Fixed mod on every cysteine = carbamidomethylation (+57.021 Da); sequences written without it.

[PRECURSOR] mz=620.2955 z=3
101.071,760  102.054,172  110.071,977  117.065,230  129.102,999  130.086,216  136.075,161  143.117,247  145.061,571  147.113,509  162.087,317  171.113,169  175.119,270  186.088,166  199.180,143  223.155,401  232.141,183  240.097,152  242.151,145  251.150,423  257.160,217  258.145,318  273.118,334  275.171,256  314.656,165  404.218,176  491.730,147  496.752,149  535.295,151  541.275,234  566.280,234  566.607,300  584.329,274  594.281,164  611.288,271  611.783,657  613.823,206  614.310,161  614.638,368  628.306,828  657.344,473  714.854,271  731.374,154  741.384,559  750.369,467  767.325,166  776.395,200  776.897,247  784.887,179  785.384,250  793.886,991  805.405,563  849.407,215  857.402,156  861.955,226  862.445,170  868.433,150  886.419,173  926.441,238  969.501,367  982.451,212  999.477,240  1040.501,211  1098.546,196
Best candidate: SGQSADSKQ(+0.98)DLLSHEQK
P(correct): 0.98
Also possible: n/a
Calculated mass: 1857.8704 Da | Explained intensity: 59% | Cleavages seen: 15 of 16 | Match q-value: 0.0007 | Protein match: Semenogelin-2 (SEMG2, Q02383) | Taxon: Homo sapiens
Fragment assignments:
129.102,y1-18
793.886,y14(2+)
110.071,imm H
628.306,y5
101.071,imm Q
145.061,b2
741.384,y6
147.113,y1
657.344,y11(2+)
750.369,y13(2+)
969.501,y8
273.118,b3
258.145,y2-17
714.854,y12(2+)
611.288,y5-17
275.171,y2
785.384,y14-17(2+)
541.275,y4
117.065,a2
257.160,y2-18
130.086,y1-17
849.407,y15-17(2+)
613.823,y10(2+)
1098.546,y9
784.887,y14-18(2+)
404.218,y3
886.419,y16(2+)
102.054,imm E
186.088,internal GQ
314.656,y5(2+)

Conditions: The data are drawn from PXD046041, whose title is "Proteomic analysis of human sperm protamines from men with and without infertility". Sample source (organism): Homo sapiens. Conditions of this sample: material: sperm; extract: acid-extracted protamines, gel bands of protamine 1 and 2. Protease used: trypsin. Instrument for these spectra: Orbitrap Fusion Lumos.